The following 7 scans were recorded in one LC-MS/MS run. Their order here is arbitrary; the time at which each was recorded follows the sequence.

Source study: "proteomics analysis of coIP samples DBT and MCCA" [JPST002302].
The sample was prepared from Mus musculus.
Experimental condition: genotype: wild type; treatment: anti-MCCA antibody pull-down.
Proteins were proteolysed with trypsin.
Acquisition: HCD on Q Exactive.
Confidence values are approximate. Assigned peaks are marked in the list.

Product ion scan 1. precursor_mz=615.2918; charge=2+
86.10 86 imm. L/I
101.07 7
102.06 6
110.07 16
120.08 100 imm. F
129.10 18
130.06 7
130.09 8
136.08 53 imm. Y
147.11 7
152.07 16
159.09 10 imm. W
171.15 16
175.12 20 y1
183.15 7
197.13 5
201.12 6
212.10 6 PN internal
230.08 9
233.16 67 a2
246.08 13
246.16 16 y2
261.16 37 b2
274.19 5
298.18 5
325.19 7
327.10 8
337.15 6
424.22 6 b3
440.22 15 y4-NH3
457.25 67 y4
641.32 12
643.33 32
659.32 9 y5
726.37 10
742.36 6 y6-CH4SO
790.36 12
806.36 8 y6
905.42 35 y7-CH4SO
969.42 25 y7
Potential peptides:
- FLYM(ox)W(ox)PNAR	90%
RT: 23.9 min

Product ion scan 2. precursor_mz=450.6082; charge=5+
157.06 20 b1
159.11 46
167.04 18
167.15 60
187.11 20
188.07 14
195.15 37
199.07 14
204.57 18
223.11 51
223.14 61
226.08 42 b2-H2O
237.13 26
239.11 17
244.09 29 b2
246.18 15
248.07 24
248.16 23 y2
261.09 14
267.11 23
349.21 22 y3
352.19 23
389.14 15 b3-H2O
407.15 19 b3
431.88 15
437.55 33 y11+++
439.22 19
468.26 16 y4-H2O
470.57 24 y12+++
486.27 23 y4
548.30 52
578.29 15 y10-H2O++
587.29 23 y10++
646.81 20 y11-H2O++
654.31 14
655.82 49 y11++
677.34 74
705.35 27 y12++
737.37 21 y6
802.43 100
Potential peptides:
- (ac)-NSYSC(cam)SVVHEGLHNHHTTK	90%
RT: 9.9 min

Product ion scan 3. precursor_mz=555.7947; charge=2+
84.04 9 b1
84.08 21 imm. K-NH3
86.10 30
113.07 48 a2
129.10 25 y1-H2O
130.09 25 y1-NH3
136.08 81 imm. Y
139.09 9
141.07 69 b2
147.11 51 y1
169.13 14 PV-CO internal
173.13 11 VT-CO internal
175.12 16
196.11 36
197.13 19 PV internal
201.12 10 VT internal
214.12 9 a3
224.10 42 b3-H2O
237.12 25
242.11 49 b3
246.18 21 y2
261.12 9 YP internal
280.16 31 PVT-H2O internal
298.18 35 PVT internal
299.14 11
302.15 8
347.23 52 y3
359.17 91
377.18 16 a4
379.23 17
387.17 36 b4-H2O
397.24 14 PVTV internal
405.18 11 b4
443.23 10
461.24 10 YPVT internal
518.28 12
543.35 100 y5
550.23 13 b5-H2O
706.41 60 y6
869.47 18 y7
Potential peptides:
- (+26)-GGTYYPVTVK	90%
RT: 16.8 min

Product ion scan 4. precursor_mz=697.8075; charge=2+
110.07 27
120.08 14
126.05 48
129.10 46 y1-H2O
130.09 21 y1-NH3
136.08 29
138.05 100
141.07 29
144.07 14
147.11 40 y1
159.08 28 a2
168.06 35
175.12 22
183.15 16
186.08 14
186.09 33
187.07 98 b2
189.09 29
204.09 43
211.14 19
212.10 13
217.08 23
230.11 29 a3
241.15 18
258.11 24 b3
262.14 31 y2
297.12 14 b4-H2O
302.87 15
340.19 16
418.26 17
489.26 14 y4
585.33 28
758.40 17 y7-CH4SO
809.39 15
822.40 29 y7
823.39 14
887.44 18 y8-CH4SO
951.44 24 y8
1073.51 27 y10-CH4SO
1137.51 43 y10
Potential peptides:
- AN(deam)AGEESVM(ox)NLDK	98%
RT: 12.9 min

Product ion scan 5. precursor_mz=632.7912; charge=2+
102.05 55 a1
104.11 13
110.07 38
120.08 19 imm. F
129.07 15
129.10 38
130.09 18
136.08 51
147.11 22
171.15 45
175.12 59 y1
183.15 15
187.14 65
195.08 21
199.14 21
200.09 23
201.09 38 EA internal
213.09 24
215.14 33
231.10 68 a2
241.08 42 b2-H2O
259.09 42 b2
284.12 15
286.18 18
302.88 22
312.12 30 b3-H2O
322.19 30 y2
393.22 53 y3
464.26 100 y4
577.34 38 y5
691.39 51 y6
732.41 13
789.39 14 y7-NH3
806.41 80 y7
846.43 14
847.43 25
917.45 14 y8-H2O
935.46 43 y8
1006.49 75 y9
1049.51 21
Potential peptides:
- EEAEN(deam)NLAAFR	98%
RT: 19.2 min

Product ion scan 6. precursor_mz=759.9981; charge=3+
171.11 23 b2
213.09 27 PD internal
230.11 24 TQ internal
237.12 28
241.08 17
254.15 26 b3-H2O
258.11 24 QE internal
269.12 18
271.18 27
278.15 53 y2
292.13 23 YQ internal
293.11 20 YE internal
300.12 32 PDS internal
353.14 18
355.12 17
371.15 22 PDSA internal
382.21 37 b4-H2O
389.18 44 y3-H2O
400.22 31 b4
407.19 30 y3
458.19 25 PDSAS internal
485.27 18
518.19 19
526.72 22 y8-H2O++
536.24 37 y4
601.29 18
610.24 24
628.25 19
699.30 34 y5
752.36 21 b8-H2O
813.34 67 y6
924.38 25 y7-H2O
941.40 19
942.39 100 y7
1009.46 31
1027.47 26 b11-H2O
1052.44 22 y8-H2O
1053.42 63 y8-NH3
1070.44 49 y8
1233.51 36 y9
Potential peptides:
- LGTQPDSASSTYQENYEQ(deam)MK	99%
RT: 18.0 min

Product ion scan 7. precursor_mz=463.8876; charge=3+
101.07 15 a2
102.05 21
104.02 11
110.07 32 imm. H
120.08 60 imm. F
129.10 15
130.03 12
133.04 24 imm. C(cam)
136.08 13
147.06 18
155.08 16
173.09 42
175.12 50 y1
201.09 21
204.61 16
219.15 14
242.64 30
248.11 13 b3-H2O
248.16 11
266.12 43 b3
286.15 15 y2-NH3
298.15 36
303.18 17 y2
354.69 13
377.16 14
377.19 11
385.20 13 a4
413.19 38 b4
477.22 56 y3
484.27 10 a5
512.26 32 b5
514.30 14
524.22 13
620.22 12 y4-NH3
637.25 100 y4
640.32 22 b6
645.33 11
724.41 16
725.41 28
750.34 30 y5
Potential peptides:
- GAHFVQLC(cam)C(pam)QR	90%
RT: 13.5 min